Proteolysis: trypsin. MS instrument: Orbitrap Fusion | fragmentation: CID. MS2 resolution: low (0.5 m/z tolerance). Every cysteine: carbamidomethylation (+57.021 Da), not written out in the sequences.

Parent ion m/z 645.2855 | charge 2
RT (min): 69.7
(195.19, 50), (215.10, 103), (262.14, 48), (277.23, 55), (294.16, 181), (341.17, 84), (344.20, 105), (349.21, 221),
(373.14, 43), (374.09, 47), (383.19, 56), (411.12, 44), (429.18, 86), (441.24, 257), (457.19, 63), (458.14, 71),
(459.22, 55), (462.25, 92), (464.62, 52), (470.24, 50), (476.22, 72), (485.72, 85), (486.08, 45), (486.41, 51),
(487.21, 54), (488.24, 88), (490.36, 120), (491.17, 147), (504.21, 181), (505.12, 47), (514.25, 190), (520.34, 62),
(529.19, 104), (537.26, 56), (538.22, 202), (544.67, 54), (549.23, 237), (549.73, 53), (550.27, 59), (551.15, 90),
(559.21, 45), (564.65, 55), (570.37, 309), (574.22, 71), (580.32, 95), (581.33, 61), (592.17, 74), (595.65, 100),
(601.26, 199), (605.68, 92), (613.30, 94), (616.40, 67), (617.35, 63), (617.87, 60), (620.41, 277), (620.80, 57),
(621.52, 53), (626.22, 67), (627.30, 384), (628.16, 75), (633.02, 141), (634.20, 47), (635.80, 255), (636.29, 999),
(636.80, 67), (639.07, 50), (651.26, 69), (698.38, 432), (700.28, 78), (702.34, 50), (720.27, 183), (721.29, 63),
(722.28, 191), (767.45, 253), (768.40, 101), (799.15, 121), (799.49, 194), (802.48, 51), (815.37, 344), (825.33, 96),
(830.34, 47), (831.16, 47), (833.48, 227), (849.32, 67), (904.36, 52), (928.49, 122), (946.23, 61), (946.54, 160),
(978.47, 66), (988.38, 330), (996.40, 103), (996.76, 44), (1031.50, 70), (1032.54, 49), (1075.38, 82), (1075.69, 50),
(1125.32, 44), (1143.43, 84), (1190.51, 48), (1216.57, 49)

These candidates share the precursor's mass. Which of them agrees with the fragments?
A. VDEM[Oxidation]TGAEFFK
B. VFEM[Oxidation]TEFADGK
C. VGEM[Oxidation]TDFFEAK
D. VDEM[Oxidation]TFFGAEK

Candidate A, VDEM[Oxidation]TGAEFFK. Matches (b and y ions) = 19 for A, 6 for B, 4 for C and 14 for D.

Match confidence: confident, 99%
Identified fragments:
215.10 → b2
277.23 → y2-NH3
294.16 → y2
344.20 → b3
441.24 → y3
491.17 → b4
538.22 → y9++
570.37 → y4
574.22 → b5-H2O
592.17 → b5
636.29 → parent-H2O++
698.38 → y6
702.34 → b7-H2O
720.27 → b7
721.29 → b7 iso1
799.49 → y7
849.32 → b8
946.54 → y8
978.47 → b9-H2O
996.40 → b9
1075.38 → y9
1143.43 → b10
1190.51 → y10